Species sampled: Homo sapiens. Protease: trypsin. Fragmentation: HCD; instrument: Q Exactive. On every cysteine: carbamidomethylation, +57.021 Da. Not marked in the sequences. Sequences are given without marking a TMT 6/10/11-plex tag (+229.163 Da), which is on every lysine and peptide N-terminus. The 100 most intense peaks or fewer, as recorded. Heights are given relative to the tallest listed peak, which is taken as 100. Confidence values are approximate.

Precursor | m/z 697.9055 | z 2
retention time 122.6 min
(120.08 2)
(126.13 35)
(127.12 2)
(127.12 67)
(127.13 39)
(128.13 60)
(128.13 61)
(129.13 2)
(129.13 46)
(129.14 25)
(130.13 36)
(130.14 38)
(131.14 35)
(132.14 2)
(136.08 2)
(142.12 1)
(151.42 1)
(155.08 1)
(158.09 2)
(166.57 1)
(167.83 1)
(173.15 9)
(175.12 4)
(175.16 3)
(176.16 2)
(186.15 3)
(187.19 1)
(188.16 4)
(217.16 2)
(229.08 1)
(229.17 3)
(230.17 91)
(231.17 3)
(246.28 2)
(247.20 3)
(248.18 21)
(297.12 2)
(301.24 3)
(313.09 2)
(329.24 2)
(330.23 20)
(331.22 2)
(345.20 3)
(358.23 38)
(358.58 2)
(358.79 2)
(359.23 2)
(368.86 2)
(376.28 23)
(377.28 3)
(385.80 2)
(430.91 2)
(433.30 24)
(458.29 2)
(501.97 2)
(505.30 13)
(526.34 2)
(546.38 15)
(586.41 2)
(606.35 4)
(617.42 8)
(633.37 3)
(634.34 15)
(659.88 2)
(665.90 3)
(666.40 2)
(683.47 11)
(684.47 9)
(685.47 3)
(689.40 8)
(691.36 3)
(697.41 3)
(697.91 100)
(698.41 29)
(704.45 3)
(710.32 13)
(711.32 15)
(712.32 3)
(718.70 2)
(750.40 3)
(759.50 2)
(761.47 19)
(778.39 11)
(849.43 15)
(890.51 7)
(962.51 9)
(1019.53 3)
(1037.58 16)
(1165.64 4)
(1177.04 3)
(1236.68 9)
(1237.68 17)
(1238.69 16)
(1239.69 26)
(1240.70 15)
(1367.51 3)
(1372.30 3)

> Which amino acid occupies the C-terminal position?
K, lysine.

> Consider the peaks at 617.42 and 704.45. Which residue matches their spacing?
The step is 87.03; serine (S) has residue mass 87.03 and matches it.

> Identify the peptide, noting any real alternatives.
QFEGSALGK
Assignment confidence: 0.99

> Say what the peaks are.
697.91 is precursor++, 230.17 is whole tag, 127.12 is tag reporter, 128.13 is tag reporter, 128.13 is tag reporter, 129.13 is tag reporter, 127.13 is tag reporter, 130.14 is tag reporter, 358.23 is b1, 130.13 is tag reporter, 131.14 is tag reporter, 126.13 is tag reporter, 698.41 is precursor++ isotope, 129.14 is tag reporter, 433.30 is y2, 376.28 is y1, 330.23 is a1, 761.47 is y6, 1037.58 is y8, 634.34 is b3, 546.38 is y3, 849.43 is b6, 505.30 is b2, 778.39 is b5, 962.51 is b7, 617.42 is y4, 689.40 is precursor-NH3++, 890.51 is y7, 606.35 is a3, 750.40 is a5, 377.28 is y1 isotope, 704.45 is y5, 1019.53 is b8, 231.17 is whole tag isotope, 691.36 is b4, 127.12 is tag reporter, 359.23 is b1 isotope, 120.08 is imm F, 129.13 is tag reporter, 132.14 is tag reporter isotope

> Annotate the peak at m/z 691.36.
m/z 691.36 is b4: the first 4 residues (QFEG), charge 1+.